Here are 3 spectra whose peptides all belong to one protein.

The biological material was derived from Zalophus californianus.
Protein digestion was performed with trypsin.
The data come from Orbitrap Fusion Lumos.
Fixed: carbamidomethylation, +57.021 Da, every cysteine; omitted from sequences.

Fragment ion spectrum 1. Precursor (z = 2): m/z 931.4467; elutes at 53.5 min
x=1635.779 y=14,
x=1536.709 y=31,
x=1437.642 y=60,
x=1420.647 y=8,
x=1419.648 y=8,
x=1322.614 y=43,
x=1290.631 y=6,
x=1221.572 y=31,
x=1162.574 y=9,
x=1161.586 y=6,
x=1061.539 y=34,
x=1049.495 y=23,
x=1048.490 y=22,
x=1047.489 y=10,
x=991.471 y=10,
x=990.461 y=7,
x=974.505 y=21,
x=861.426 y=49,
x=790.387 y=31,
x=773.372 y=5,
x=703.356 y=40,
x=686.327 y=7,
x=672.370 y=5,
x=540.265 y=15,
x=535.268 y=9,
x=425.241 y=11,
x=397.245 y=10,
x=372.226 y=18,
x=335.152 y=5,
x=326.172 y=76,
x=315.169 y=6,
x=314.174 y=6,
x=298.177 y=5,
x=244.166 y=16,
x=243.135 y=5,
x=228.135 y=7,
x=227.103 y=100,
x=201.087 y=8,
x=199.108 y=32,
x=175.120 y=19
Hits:
1) PEVVDTCSLASPASICR	99%
Interpreted peaks:
175.12,y_1
199.11,a_2
227.10,b_2
298.18,a_3
314.17,int(VVD)
326.17,b_3
335.15,y_2
397.25,a_4
425.24,b_4
535.27,y_4
540.27,b_5
686.33,y_6-17
703.36,y_6
773.37,y_7-17
790.39,y_7
861.43,y_8
974.51,y_9
1061.54,y_10
1221.57,y_11
1322.61,y_12
1419.65,y_13-18
1420.65,y_13-17
1437.64,y_13
1536.71,y_14
1635.78,y_15

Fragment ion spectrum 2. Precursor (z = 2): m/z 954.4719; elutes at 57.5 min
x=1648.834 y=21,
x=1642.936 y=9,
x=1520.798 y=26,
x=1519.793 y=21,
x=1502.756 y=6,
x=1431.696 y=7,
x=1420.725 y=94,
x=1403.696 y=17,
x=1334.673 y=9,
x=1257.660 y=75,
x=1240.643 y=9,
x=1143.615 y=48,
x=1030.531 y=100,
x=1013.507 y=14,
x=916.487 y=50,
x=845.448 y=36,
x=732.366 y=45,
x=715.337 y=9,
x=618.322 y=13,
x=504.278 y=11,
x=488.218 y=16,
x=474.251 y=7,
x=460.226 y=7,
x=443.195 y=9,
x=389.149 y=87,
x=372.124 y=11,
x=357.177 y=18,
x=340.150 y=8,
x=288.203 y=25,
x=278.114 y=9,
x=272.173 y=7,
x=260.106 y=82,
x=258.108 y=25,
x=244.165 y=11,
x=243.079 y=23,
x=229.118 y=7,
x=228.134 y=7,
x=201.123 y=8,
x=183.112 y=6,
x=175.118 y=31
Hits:
1) MQEVYNLNAINNSEIR	99%
Interpreted peaks:
175.12,y_1
201.12,int(EV-28)
228.13,int(NL)
229.12,int(EV)
243.08,b_2-17
258.11,int(QE)
260.11,b_2
278.11,int(YN)
288.20,y_2
357.18,int(QEV)
372.12,b_3-17
389.15,b_3
460.23,a_4
488.22,b_4
504.28,y_4
618.32,y_5
715.34,y_6-17
732.37,y_6
845.45,y_7
916.49,y_8
1013.51,y_9-17
1030.53,y_9
1143.62,y_10
1240.64,y_11-17
1257.66,y_11
1403.70,y_12-17
1420.73,y_12
1502.76,y_13-17
1519.79,y_13
1520.80,y_13 isotope
1648.83,y_14

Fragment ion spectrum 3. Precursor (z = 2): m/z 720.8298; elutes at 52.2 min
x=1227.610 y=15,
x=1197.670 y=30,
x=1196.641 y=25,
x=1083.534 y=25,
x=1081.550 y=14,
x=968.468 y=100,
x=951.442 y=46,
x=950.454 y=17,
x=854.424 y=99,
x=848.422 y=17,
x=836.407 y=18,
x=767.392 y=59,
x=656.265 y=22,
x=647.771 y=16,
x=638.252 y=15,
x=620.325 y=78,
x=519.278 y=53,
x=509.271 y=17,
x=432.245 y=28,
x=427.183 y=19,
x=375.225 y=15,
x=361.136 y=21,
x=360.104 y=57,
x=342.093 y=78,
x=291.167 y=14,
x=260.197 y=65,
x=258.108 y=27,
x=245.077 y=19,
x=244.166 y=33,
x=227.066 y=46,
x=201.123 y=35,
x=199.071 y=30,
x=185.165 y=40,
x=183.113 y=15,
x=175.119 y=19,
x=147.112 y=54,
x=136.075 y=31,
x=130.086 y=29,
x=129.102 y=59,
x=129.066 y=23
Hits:
1) EDDLNSFTSGDLK	99%
Interpreted peaks:
129.10,y_1-18
130.09,y_1-17
147.11,y_1
227.07,b_2-18
245.08,b_2
260.20,y_2
342.09,b_3-18
360.10,b_3
361.14,int(TSGD)
375.23,y_3
432.25,y_4
519.28,y_5
620.33,y_6
767.39,y_7
836.41,y_8-18
854.42,y_8
950.45,y_9-18
951.44,y_9-17
968.47,y_9
1081.55,y_10

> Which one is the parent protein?
Leukotriene A(4) hydrolase (LTA4H, A0A6J2D1M3).

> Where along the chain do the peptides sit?
PEVVDTCSLASPASICR (2-18), EDDLNSFTSGDLK (481-493), MQEVYNLNAINNSEIR (521-536).

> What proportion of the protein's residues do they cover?
Out of 611 residues, 46; that is 8%.